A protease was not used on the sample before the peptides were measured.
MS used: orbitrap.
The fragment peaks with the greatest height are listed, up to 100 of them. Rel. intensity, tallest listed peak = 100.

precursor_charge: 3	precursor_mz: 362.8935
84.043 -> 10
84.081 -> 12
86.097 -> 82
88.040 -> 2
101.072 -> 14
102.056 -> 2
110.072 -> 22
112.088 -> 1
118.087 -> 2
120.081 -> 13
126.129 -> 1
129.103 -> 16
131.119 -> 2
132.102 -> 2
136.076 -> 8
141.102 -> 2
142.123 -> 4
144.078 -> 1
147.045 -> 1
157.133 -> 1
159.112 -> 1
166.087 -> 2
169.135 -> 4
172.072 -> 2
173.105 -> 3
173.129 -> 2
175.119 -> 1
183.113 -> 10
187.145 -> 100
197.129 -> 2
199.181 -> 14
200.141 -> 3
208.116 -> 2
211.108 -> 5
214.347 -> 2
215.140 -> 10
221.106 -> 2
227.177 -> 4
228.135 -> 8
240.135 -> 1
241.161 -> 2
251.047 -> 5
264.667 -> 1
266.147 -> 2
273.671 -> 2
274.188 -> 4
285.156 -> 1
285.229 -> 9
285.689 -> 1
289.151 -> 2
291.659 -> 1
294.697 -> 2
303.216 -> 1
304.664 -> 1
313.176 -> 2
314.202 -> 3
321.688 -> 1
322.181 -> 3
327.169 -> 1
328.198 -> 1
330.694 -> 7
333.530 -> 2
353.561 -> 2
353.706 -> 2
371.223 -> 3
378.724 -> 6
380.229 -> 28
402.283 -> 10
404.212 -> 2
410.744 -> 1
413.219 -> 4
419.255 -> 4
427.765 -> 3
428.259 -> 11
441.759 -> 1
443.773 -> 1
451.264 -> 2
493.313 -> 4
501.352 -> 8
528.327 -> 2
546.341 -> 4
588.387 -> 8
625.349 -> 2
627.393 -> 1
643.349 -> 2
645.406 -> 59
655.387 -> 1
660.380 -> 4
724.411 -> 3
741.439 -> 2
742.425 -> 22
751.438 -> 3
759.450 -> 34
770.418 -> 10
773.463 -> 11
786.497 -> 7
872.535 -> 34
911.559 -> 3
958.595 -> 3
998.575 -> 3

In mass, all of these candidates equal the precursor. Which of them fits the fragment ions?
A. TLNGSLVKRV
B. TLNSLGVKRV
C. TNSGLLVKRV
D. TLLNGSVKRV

D, which is TLLNGSVKRV. Totals of matched b and y ions: 7 for A, 7 for B, 5 for C and 12 for D.

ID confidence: high, 99%
Peak annotations: 187.145 a2, 86.097 immonium L/I, 645.406 y6, 759.450 y7, 872.535 y8, 380.229 y7 2+, 742.425 y7-NH3, 199.181 int(LL-CO), 84.081 immonium K-NH3, 428.259 y8-NH3 2+, 215.140 b2, 402.283 y3, 501.352 y4, 228.135 int(LN), 588.387 y5, 274.188 y2, 227.177 int(LL), 493.313 y9 2+, 427.765 y8-H2O 2+, 371.223 y7-H2O 2+, 200.141 int(LN-CO), 314.202 y6-H2O 2+, 294.697 y5 2+, 118.087 y1, 172.072 int(NG), 197.129 b2-H2O, 741.439 y7-H2O, 627.393 y6-H2O, 144.078 int(NG-CO), 285.689 y5-H2O 2+, 112.088 immonium R-NH3, 285.156 int(LNG)